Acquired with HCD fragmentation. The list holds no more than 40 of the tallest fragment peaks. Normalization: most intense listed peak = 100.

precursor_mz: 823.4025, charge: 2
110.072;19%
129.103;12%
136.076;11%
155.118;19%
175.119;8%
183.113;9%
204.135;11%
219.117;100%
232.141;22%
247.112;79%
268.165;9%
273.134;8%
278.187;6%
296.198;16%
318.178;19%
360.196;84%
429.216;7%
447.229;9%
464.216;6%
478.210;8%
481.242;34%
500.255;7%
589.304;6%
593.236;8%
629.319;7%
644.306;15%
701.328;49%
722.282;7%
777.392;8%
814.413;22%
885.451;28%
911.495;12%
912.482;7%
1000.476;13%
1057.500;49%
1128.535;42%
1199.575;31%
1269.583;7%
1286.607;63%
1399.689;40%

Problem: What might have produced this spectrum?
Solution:
1. M(+15.99)VLSAAGDALGYYNGK (99%)

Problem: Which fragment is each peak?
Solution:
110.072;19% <?>
129.103;12% <y1-H2O>
136.076;11% <immonium Y>
155.118;19% <?>
175.119;8% <?>
183.113;9% <b2-CH4SO>
204.135;11% <y2>
219.117;100% <a2>
232.141;22% <?>
247.112;79% <b2>
268.165;9% <?>
273.134;8% <?>
278.187;6% <?>
296.198;16% <b3-CH4SO>
318.178;19% <y3>
360.196;84% <b3>
429.216;7% <b4-H2O>
447.229;9% <b4>
464.216;6% <y4-NH3>
478.210;8% <?>
481.242;34% <y4>
500.255;7% <b5-H2O>
589.304;6% <b6>
593.236;8% <?>
629.319;7% <?>
644.306;15% <y5>
701.328;49% <y6>
722.282;7% <?>
777.392;8% <?>
814.413;22% <y7>
885.451;28% <y8>
911.495;12% <?>
912.482;7% <?>
1000.476;13% <y9>
1057.500;49% <y10>
1128.535;42% <y11>
1199.575;31% <y12>
1269.583;7% <y13-NH3>
1286.607;63% <y13>
1399.689;40% <y14>

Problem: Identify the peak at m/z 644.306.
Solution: The peak at m/z 644.306 is the ion y5, which here means the last 5 residues (YYNGK), charge 1+.

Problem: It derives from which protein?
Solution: ADP-ribosylhydrolase ARH1 (ADPRH, P54922), residues 8 to 23.

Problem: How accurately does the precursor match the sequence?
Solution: The m/z calculates to 823.3982, so the error is +5.3 ppm.

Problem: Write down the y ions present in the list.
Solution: y2, y3, y4, y5, y6, y7, y8, y9, y10, y11, y12, y13 and y14.